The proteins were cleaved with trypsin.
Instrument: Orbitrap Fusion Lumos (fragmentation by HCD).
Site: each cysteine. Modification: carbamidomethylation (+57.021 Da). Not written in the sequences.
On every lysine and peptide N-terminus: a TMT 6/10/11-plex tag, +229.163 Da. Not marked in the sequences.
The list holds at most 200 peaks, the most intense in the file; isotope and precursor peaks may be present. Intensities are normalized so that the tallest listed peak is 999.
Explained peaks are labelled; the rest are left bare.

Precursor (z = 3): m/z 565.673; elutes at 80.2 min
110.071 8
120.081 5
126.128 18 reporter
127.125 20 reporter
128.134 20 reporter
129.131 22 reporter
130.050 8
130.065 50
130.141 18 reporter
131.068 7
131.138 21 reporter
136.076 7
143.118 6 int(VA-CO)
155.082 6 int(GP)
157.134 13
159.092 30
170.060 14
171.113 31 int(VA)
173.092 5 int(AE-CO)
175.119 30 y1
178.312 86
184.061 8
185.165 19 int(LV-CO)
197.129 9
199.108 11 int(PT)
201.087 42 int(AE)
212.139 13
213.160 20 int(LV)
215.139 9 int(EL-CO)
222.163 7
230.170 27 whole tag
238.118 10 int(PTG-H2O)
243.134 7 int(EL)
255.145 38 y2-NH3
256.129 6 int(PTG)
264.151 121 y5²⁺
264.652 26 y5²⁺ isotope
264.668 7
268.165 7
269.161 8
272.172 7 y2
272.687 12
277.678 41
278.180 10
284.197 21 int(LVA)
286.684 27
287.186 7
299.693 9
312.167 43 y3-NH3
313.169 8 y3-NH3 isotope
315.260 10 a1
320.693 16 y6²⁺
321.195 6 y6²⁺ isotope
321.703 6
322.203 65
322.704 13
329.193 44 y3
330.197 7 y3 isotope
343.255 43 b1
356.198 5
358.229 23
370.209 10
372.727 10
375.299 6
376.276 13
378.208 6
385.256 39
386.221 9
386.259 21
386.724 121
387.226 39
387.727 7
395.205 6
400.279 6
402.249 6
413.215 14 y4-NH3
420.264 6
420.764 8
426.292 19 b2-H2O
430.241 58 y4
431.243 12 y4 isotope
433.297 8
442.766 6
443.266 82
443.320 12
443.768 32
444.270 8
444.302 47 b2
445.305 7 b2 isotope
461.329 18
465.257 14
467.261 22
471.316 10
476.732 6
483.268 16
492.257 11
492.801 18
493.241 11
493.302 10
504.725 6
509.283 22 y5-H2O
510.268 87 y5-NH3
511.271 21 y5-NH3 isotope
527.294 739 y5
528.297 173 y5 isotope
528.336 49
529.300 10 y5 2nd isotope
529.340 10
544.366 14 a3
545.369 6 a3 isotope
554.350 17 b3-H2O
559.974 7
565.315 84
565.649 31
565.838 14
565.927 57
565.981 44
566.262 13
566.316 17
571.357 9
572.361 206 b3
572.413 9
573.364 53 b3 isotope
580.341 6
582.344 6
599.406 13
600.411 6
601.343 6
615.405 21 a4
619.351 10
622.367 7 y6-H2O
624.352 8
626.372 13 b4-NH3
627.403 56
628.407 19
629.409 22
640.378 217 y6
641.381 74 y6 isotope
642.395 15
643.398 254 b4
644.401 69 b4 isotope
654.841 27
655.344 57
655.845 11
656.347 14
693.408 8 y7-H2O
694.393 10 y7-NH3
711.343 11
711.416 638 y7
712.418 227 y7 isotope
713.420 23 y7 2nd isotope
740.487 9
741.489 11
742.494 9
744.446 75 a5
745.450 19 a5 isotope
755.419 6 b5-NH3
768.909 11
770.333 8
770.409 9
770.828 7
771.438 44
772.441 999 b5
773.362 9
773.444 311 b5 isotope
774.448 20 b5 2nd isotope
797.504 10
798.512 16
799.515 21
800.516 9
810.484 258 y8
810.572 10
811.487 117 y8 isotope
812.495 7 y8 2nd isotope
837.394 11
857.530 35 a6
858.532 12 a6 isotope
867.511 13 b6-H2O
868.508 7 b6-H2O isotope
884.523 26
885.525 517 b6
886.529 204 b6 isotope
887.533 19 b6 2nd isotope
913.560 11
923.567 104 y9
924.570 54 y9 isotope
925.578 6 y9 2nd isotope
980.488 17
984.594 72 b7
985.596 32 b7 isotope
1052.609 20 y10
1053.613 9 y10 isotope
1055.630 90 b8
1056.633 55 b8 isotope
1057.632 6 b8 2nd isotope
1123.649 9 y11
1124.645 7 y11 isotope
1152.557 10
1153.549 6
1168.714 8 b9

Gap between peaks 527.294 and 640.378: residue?
Observed difference: 113.084. Matching residue: leucine or isoleucine (L/I). Residue mass: 113.084.

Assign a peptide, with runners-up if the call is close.
- LTQAELVALPTGPR (99%)

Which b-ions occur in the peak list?
b1, b2, b3, b4, b5, b6, b7, b8 and b9.